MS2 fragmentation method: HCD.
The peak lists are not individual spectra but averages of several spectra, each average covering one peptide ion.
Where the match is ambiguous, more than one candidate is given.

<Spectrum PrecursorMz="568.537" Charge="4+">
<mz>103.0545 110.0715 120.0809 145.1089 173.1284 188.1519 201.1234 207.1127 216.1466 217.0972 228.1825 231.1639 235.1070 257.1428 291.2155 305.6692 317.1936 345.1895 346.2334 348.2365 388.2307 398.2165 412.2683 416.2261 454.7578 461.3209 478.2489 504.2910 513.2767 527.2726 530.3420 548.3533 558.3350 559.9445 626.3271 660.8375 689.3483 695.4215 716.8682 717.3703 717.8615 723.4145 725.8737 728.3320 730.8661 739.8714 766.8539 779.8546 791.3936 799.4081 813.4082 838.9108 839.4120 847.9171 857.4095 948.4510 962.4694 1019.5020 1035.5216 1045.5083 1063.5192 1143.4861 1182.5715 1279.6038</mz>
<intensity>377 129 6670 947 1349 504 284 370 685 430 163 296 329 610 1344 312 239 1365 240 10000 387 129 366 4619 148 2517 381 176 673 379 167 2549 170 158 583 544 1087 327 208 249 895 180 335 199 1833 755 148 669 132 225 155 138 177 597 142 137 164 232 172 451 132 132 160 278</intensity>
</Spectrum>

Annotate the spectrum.
F immonium 120.0809, cleaved tag 145.1089, SL-CO internal 173.1284, a1 188.1519, SL internal 201.1234, FS-CO internal 207.1127, b1 216.1466, FS-H2O internal 217.0972, y3++ 231.1639, FS internal 235.1070, y1 291.2155, a2 317.1936, b2 345.1895, y2 348.2365, a3 388.2307, b3-H2O 398.2165, b3 416.2261, y3 461.3209, b8++ 504.2910, b4 513.2767, y4-H2O 530.3420, y4 548.3533, b10++ 626.3271, b11-H3PO4++ 660.8375, b12-H3PO4++ 689.3483, y5 695.4215, b6 723.4145, y12-H3PO4++ 725.8737, b13-H3PO4++ 739.8714, b13-H2O++ 779.8546, b14-H3PO4++ 813.4082, y17-H2O++ 1019.5020

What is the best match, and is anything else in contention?
[+144.1021]-AEAPPLQREDS[+79.9663]GTFSLGK[+144.1021] [very high]

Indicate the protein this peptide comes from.
Interferon-inducible double-stranded RNA-dependent protein kinase activator A (Prkra, Q9WTX2), residues 8 to 25.

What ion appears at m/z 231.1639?
Peak m/z 231.1639 -> y3++: the last 3 residues (LGK), charge 2+.

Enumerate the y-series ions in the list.
y1, y2, y3, y4 and y5.

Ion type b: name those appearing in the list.
b1, b2, b3, b4, b6, b8 and b10.